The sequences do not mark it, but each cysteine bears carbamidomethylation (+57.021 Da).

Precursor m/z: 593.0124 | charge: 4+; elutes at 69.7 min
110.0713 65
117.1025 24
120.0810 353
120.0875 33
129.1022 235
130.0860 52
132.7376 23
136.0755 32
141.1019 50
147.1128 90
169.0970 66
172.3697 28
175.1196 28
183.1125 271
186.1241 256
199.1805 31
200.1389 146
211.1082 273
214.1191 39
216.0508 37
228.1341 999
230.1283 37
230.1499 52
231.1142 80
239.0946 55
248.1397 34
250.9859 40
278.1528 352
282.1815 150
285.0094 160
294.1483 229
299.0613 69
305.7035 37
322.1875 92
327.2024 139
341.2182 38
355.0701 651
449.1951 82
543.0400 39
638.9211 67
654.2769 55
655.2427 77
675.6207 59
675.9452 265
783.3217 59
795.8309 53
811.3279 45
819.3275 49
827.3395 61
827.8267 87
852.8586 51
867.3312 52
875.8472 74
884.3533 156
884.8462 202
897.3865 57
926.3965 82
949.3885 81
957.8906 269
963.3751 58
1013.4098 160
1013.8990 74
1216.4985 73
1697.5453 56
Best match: INVQFNNGEHGFDNKDMDM[Oxidation]K
Confidence: 55%
Close rivals: INVQFNNGEHGFDNKDM[Oxidation]DMK - 40%
Protein match: Ectonucleotide pyrophosphatase/phosphodiesterase family member 7 (ENPP7, Q6UWV6)
Location: 344-363
Protein's organism: Homo sapiens
Measured neutral mass: 2368.020 Da
Ion assignments (top candidate):
* 110.0713 = H immonium
* 120.0810 = F immonium
* 129.1022 = y1-H2O
* 130.0860 = y1-NH3
* 147.1128 = y1
* 186.1241 = int NV-CO
* 200.1389 = a2
* 211.1082 = b2-NH3
* 214.1191 = int NV
* 228.1341 = b2
* 230.1499 = y2-CH4SO
* 294.1483 = y2
* 327.2024 = b3
* 449.1951 = y7++
* 655.2427 = y5
* 827.3395 = y14++
* 875.8472 = y15-NH3++
* 884.3533 = y15++
* 897.3865 = y7
* 957.8906 = y16++
* 1013.4098 = y17-NH3++
* 1216.4985 = y10

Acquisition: The sample was obtained from Homo sapiens. Proteolytic enzyme: trypsin. Peptide fragmentation: HCD.